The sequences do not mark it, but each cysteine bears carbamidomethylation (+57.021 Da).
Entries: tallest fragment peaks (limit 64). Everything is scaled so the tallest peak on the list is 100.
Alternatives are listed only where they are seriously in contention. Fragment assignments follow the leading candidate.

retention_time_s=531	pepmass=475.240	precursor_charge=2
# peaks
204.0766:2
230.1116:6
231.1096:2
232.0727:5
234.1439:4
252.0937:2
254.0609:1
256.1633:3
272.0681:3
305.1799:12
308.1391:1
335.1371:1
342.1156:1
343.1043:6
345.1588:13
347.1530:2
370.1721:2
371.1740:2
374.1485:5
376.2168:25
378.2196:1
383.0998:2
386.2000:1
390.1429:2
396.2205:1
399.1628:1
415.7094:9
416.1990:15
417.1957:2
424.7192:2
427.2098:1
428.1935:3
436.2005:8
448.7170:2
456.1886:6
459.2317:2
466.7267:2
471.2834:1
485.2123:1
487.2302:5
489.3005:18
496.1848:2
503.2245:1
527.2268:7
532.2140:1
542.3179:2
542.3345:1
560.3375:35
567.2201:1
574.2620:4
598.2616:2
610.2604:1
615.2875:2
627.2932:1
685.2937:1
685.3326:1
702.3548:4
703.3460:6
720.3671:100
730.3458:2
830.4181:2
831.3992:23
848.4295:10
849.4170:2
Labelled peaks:
234.1439	y2 +SK
305.1799	y3 +A
376.2168	y4 +A
489.3005	y5 +L
560.3375	y6 +A
720.3671	y7 +C
848.4295	y8 +Q
424.7192	y8++
230.1116	b2 +TQ
390.1429	b3 +C
574.2620	b5 +AL
702.3548	y7-H2O
703.3460	y7-NH3
830.4181	y8-H2O
831.3992	y8-NH3
415.7094	y8-H2O++
416.1990	y8-NH3++
627.2932	b6-H2O
466.7267	precursor-NH3++
232.0727	int. CA
256.1633	int. ALA
345.1588	int. CAL
Peptide: TQCALAASK, near certain
Chemical formula: C38H68N12O14S
Bonds covered: 7 of 8

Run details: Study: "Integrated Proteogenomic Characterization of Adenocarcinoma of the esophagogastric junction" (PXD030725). Species sampled: Homo sapiens. Sample details: material: esophagogastric junction tissue. Digestion of the proteins employed trypsin. Mass spectrometer used: autoflex.